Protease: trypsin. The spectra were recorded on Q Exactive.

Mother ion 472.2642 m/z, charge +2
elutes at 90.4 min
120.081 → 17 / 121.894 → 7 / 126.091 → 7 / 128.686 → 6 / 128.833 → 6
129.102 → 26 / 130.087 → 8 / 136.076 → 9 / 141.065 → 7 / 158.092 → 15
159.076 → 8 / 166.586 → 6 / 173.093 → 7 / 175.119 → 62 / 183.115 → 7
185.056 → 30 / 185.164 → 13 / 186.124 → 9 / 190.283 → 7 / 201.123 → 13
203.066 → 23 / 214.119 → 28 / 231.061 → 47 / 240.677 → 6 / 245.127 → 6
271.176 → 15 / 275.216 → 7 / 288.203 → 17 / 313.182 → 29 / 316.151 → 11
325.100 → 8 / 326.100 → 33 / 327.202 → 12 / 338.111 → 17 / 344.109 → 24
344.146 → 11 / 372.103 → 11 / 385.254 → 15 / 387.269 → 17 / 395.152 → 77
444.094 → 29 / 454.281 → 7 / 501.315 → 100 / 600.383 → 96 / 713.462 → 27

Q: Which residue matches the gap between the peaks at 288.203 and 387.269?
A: Observed 99.066, residue mass 99.068, matched to valine (V).

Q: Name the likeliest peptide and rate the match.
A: DDLVNVLR - 0.99

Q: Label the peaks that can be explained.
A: y1 +R 175.119, y2 +L 288.203, y3 +V 387.269, y4 +N 501.315, y5 +V 600.383, y6 +L 713.462, b2 +DD 231.061, b3 +L 344.146, y1-NH3 158.092, y2-NH3 271.176, a2 203.066, a3 316.151, VN-CO internal 186.124, VN internal 214.119, LVN internal 327.202

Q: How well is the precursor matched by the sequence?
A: The theoretical m/z is 472.2640, which gives an error of +0.4 ppm.

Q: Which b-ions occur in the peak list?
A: b2 and b3.